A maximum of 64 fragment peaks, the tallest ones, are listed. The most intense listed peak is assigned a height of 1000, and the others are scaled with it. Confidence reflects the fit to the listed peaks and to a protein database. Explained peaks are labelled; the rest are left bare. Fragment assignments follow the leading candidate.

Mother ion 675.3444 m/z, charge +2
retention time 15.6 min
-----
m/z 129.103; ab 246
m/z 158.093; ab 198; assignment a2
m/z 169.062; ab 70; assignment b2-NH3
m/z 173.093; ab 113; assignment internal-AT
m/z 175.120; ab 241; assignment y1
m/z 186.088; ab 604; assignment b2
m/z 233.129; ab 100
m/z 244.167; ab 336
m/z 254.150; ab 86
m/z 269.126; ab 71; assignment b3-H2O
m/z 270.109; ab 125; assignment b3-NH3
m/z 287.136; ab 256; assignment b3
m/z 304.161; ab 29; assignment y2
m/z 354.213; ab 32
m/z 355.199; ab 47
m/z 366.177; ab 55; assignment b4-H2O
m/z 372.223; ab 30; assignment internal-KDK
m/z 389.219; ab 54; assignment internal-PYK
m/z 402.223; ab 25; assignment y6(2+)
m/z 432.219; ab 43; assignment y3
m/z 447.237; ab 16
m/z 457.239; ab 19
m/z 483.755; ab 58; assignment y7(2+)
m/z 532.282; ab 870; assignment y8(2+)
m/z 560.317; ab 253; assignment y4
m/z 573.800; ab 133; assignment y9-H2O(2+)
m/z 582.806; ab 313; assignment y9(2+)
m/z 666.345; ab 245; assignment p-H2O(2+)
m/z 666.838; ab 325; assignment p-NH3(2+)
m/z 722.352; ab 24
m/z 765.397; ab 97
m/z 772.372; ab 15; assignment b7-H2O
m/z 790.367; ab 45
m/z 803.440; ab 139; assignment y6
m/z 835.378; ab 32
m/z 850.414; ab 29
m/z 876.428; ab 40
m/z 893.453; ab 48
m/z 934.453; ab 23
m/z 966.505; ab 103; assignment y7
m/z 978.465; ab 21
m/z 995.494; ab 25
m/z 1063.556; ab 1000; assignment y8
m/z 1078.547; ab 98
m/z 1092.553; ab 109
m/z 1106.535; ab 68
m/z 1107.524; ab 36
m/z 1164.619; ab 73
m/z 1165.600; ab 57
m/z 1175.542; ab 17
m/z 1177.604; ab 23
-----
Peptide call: NATPYKDKQER, 0.99
PTMs: none
Calculated mass: 1348.6735 Da
Precursor mass error: +0.5 ppm
Cleavages seen: 8 of 10
Organism: Mus musculus
Observed mass: 1348.674 Da

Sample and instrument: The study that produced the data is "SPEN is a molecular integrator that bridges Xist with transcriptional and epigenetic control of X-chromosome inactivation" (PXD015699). Sample organism: Mus musculus. Peptides were generated by digestion with trypsin. The mass spectrometer used was Q Exactive HF-X, with HCD as the fragmentation method.